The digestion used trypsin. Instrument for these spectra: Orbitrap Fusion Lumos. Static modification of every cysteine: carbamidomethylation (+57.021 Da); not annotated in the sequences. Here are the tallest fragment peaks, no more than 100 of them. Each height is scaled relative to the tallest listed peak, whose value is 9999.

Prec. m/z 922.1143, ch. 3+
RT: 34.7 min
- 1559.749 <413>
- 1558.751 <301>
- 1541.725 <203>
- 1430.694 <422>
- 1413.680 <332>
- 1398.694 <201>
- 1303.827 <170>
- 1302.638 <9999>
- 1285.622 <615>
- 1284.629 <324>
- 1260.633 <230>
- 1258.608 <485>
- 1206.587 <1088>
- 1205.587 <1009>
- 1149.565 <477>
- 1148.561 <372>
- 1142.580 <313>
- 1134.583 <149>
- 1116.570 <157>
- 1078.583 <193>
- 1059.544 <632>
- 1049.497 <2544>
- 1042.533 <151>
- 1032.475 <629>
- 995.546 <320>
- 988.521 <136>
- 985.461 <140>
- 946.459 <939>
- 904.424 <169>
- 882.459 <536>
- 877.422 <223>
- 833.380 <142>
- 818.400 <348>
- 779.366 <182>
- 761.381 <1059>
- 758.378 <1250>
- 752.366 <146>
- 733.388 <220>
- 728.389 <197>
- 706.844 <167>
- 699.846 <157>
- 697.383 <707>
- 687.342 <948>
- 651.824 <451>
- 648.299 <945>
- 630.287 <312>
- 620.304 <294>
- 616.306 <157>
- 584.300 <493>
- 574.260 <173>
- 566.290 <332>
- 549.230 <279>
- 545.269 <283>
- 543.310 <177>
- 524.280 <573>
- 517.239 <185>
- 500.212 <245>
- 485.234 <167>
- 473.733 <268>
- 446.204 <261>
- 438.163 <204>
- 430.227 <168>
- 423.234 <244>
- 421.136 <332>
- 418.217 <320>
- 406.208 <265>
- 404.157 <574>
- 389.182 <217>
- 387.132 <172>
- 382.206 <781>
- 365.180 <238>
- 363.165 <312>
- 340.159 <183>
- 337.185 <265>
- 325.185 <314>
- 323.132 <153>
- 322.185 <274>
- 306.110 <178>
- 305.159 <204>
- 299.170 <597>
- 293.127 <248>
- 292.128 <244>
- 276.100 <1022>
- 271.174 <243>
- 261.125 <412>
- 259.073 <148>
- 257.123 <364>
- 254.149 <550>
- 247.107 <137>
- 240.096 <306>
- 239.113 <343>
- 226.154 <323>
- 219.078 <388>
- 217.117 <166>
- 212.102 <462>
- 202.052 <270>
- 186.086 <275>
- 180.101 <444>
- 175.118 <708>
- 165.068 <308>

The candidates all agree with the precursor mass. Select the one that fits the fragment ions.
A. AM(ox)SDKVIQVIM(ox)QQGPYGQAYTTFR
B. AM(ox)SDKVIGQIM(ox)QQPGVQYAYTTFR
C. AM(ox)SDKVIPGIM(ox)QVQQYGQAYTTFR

AM(ox)SDKVIGQIM(ox)QQPGVQYAYTTFR, choice B. Matched b and y fragment ions: 13 for A, 25 for B and 12 for C.

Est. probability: 99%
Labelled peaks:
- y1 +R, 175.118
- y2 +F, 322.185
- y3 +T, 423.234
- y4 +T, 524.280
- y5 +Y, 687.342
- y6 +A, 758.378
- y8 +QY, 1049.497
- y9 +V, 1148.561
- y10 +G, 1205.587
- y11 +P, 1302.638
- y11^2, 651.824
- y12 +Q, 1430.694
- y13 +Q, 1558.751
- b2 +AM(ox), 219.078
- b3 +S, 306.110
- b4 +D, 421.136
- b5 +K, 549.230
- b6 +V, 648.299
- b7 +I, 761.381
- b8 +G, 818.400
- b9 +Q, 946.459
- b9^2, 473.733
- b10 +I, 1059.544
- b11 +M(ox), 1206.587
- b14 +QQP, 1559.749
- y2-NH3, 305.159
- y3-NH3, 406.208
- y8-NH3, 1032.475
- y11-H2O, 1284.629
- y11-NH3, 1285.622
- y12-NH3, 1413.680
- y12-H2O^2, 706.844
- b5-CH4SO, 485.234
- b6-CH4SO, 584.300
- b6-H2O, 630.287
- b7-CH4SO, 697.383
- b9-CH4SO, 882.459
- b10-CH4SO, 995.546
- b11-CH4SO, 1142.580
- b13-CH4SO, 1398.694
- b14-H2O, 1541.725
- a6, 620.304
- a7, 733.388
- GQ internal, 186.086
- PGV internal, 254.149
- QQ internal, 257.123
- IM(ox) internal, 261.125
- M(ox)Q internal, 276.100
- QY internal, 292.128
- IGQ internal, 299.170
- QYA internal, 363.165
- QPGV internal, 382.206
- QIM(ox) internal, 389.182
- M(ox)QQ internal, 404.157
- SDKV internal, 430.227
- GQIM(ox) internal, 446.204
- QIM(ox)Q internal, 517.239
- PGVQY internal, 545.269
- PGVQYA internal, 616.306
- y9 iso1, 1149.565